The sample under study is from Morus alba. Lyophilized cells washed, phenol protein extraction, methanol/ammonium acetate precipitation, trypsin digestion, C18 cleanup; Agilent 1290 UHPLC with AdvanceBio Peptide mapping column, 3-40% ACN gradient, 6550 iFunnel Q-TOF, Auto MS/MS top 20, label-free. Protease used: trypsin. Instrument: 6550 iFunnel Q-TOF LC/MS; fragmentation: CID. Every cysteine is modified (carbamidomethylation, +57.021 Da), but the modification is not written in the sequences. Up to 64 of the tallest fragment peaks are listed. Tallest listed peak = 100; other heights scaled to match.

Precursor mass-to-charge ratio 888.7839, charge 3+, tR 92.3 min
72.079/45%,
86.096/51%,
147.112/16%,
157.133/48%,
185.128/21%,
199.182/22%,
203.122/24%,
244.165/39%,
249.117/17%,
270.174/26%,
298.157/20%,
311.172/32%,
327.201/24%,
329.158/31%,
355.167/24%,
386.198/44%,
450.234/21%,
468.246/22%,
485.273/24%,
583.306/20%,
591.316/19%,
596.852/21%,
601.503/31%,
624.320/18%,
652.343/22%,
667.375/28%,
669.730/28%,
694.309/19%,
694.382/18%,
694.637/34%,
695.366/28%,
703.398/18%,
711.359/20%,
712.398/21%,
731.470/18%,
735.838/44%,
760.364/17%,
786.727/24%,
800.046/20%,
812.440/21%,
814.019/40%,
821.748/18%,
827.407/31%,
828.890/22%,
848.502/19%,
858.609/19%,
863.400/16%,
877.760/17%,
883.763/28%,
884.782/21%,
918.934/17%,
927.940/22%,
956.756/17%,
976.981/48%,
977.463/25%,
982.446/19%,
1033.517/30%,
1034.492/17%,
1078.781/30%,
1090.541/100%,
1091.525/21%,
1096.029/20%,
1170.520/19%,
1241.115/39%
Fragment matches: 760.364 y7 | 1170.520 y10 | 735.838 y13++ | 863.400 y16++ | 976.981 y18++ | 1033.517 y19++ | 1090.541 y20++ | 827.407 y23+++ | 185.128 b2 | 386.198 b4 | 485.273 b5 | 712.398 b7 | 918.934 y17-NH3++ | 468.246 b5-NH3 | 694.382 b7-H2O | 695.366 b7-NH3 | 157.133 a2 | 244.165 a3 | 327.201 internal VNI | 72.079 immonium V | 86.096 immonium L/I
Hits:
1) ALSNVNIVQAAIGGWHCLAVDDQGR	highly likely
Elemental formula: C114H182N36O36S; Precursor error: +2.3 ppm; Explained intensity: 42%; Cleavages seen: 9 of 24; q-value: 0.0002; From protein: 14-3-3 protein 4 (L484_008661, W9RXJ7); Position in protein: 438-462; Measured neutral mass: 2663.330 Da; Order taken from the database: A1-L2, S3-N4, V8-Q9, A10-I12, G13-W15, H16-L18, A19-R25